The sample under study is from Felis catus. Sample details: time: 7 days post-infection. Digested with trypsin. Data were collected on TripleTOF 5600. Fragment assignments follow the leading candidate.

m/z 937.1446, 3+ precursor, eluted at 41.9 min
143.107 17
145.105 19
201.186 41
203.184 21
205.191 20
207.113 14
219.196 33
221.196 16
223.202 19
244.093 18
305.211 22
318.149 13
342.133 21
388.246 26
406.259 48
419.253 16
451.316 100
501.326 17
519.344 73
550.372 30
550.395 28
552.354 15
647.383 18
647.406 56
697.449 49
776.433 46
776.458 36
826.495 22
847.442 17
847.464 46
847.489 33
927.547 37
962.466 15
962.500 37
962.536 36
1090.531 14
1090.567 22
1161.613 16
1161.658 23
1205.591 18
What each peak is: internal DQ 244.093 | tag ion 305.211 | b1 406.259 | y1 451.316 | b2-18 501.326 | b2 519.344 | y2 550.395 | b3 647.406 | y3 697.449 | b4 776.458 | y4 826.495 | b5 847.489 | y5 927.547 | b6 962.500 | b7 1090.567 | y7 1161.658 | b8 1205.591
Interpretation: (+304.21)-TIQEADQDGDSAISFTEFVK(+304.21), probability 0.99
Mass error: -5.7 ppm; Explained intensity: 55%; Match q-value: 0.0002; Source protein: EF-hand domain-containing protein (CHP1, A0ABI7Y289); Protein positions: 305-324; Precursor neutral mass: 2808.412 Da; Order not fixed by the main ion series: G9-I13, S14-F15